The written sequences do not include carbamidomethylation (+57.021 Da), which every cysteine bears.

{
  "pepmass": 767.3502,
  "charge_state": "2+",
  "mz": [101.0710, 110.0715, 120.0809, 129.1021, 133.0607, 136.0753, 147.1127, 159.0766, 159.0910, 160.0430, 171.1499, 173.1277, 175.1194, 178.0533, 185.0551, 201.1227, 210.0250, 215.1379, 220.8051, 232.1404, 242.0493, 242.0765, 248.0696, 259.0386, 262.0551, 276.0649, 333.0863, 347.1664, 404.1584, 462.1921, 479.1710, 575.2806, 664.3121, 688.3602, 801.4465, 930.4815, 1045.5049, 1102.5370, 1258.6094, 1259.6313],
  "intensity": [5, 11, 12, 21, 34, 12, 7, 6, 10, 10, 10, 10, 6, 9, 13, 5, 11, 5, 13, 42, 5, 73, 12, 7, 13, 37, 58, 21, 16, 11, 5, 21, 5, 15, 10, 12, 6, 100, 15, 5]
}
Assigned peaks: 175.1194 [y1], 232.1404 [y2], 248.0696 [a2], 276.0649 [b2], 333.0863 [b3], 347.1664 [y3], 462.1921 [y4], 575.2806 [y5], 688.3602 [y6], 801.4465 [y7], 930.4815 [y8], 1045.5049 [y9], 1102.5370 [y10], 1258.6094 [y12]
Possible peptides:
- DCGVGDELLLDDGR (good)
Monoisotopic mass: 1532.6777 Da | Matched intensity: 53% | Backbone bonds with an ion: 12 of 13 | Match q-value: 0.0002 | Measured neutral mass: 1532.686 Da | Stretches of unproven order: D1-C2

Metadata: Digestion enzyme: trypsin. The experiment used Orbitrap Fusion as its mass spectrometer. Fragment peaks have been charge-reduced to 1+ wherever their charge could be determined.